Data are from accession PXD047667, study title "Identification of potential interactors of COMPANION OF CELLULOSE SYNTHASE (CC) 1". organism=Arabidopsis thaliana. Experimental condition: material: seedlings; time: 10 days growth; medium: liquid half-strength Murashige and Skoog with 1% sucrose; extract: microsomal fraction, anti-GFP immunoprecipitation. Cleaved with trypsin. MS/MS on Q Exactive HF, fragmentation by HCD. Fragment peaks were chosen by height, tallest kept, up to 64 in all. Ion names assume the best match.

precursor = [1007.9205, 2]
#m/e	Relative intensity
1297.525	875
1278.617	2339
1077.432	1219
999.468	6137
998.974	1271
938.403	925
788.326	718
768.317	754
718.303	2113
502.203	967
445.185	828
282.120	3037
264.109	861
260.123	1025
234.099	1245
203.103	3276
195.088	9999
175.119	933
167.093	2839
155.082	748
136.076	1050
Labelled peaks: 203.103 -> y2 | 260.123 -> y3 | 938.403 -> y9 | 195.088 -> b2 | 282.120 -> b3 | 445.185 -> b4 | 502.203 -> b5 | 1077.432 -> b10 | 1297.525 -> b12 | 768.317 -> b14++ | 264.109 -> b3-H2O | 167.093 -> a2 | 155.082 -> int. GP | 136.076 -> immonium Y
Potential peptides:
1. HGSYGPAEYDYGHTGYGPS (prob. 90%)
Modified residues: none
Theoretical neutral mass: 2013.8129 Da
Precursor mass error: +6.7 ppm
Share of listed intensity explained: 66%
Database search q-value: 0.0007
Protein: Filaggrin-2 (FLG2, Q5D862)
Residues: 2346-2364